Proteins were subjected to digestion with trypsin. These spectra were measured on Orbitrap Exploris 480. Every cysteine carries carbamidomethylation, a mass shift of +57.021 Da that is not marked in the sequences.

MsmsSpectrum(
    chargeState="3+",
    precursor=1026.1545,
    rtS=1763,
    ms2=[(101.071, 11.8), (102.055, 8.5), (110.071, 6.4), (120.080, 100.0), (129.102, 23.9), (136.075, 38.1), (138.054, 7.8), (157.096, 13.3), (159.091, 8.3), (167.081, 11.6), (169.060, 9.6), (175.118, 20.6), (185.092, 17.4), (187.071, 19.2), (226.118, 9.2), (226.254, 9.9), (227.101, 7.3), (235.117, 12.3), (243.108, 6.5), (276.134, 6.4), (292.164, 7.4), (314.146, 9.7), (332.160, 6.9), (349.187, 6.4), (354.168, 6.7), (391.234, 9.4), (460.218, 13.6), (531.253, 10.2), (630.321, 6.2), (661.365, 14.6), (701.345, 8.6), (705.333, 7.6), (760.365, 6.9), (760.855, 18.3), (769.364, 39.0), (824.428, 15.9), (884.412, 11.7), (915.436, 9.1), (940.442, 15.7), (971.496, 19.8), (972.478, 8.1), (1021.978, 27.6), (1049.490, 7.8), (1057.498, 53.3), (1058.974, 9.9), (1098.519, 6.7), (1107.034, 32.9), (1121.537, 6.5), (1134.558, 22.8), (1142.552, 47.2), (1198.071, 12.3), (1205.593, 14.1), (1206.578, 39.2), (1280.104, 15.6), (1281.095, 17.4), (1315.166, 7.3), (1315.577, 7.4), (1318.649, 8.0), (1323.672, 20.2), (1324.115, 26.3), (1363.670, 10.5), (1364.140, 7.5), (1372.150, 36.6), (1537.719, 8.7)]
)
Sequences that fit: {"EGFPSFQAVAYLNDQPFFHYNSEGRR": "probable, 90%"}
PTMs: none; Molecular formula: C141H194N38O41; Monoisotopic mass: 3075.4264 Da; Precursor mass error: +5.0 ppm; Share of listed intensity explained: 66%; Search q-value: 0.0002; Precursor neutral mass: 3075.442 Da; Order taken from the database: E1-G2, P4-S5, L12-D14, P16-H19, Y20-R25
Peak labels: 101.071 = imm Q, 102.055 = a1, 110.071 = imm H, 120.080 = imm F, 136.075 = imm Y, 157.096 = int(PS-CO), 167.081 = int(PS-H2O), 169.060 = b2-H2O, 175.118 = y1, 185.092 = int(PS), 187.071 = b2, 226.118 = int(QP), 276.134 = int(FQ), 314.146 = int(FPS-H2O), 332.160 = int(FPS), 460.218 = int(PSFQ), 531.253 = int(PSFQA), 630.321 = int(PSFQAV), 701.345 = y6-NH3, 705.333 = y11++, 760.365 = y12-H2O++, 760.855 = y12-NH3++, 769.364 = y12++, 940.442 = y15++, 1021.978 = y16++, 1057.498 = y17++, 1098.519 = b19++, 1107.034 = y18++, 1142.552 = y19++, 1198.071 = y20-NH3++, 1206.578 = y20++, 1280.104 = y21++, 1372.150 = y23++, 1537.719 = y12